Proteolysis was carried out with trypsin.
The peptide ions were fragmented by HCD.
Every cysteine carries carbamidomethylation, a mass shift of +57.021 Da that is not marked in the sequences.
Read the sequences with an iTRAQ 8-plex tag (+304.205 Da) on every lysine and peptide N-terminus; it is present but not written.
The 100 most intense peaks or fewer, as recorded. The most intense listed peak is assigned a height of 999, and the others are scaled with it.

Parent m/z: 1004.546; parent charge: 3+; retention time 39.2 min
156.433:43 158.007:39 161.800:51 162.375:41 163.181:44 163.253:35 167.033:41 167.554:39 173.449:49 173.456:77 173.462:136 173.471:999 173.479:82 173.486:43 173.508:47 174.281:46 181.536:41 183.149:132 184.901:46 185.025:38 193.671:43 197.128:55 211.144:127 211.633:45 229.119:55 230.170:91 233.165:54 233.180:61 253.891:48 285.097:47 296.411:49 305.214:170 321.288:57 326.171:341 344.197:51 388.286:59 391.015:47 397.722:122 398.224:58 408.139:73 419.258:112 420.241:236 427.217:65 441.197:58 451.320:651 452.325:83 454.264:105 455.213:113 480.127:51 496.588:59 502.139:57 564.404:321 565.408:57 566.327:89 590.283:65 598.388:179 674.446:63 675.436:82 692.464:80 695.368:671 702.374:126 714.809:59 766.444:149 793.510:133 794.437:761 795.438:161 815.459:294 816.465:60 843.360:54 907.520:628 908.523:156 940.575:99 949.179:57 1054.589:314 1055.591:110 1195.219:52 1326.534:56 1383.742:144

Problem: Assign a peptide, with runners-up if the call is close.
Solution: NFEVLFLTDPIDEYAFTQLK
Confidence: near certain
Could also be: none in contention

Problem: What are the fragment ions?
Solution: 183.149 [int(PI-CO)], 211.144 [int(PI)], 229.119 [int(EV)], 305.214 [tag ion], 326.171 [int(DPI)], 408.139 [int(DEY)], 419.258 [b1], 427.217 [int(LTDP)], 441.197 [int(DPID)], 451.320 [y1], 452.325 [y1 M+1], 455.213 [int(PIDE)], 564.404 [y2], 565.408 [y2 M+1], 566.327 [b2], 674.446 [y3-H2O], 675.436 [y3-NH3], 692.464 [y3], 695.368 [b3], 766.444 [a4], 793.510 [y4], 794.437 [b4], 795.438 [b4 M+1], 907.520 [b5], 908.523 [b5 M+1], 940.575 [y5], 1054.589 [b6], 1055.591 [b6 M+1], 1383.742 [b9]